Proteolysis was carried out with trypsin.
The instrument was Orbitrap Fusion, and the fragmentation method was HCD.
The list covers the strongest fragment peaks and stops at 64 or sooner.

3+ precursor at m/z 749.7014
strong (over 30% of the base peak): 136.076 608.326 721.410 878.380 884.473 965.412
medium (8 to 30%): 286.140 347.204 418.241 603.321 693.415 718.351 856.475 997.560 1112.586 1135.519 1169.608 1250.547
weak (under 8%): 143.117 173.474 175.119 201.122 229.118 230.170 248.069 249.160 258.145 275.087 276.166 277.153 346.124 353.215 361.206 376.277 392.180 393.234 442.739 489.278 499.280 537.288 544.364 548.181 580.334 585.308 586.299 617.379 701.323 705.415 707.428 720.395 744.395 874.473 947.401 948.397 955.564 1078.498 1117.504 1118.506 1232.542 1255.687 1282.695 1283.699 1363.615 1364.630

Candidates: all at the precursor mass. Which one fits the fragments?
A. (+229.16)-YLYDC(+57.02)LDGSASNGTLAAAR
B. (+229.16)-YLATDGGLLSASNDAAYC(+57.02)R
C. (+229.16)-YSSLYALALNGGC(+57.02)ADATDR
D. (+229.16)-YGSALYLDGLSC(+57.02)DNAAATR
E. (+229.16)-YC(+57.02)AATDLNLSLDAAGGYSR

D, sequence (+229.16)-YGSALYLDGLSC(+57.02)DNAAATR.

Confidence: confident
Matched peaks: Imm-Y at 136.076, y1 at 175.119, internal LS at 201.122, internal LD at 229.118, intact tag at 230.170, internal SC(+57.02) at 248.069, internal LY-CO at 249.160, internal GLS at 258.145, y2 at 276.166, internal LY at 277.153, internal LDG at 286.140, y3 at 347.204, internal YLD at 392.180, b1 at 393.234, y4 at 418.241, y5 at 489.278, b3 at 537.288, a4 at 580.334, y6-H2O at 585.308, y6-NH3 at 586.299, y6 at 603.321, b4 at 608.326, a5 at 693.415, y7-NH3 at 701.323, y7 at 718.351, b5 at 721.410, a6 at 856.475, y8 at 878.380, b6 at 884.473, y9-H2O at 947.401, y9 at 965.412, b7 at 997.560, y10 at 1078.498, b8 at 1112.586, y11-H2O at 1117.504, y11-H2O 13C at 1118.506, y11 at 1135.519, b9 at 1169.608, y12-H2O at 1232.542, y12 at 1250.547, b10 at 1282.695, b10 13C at 1283.699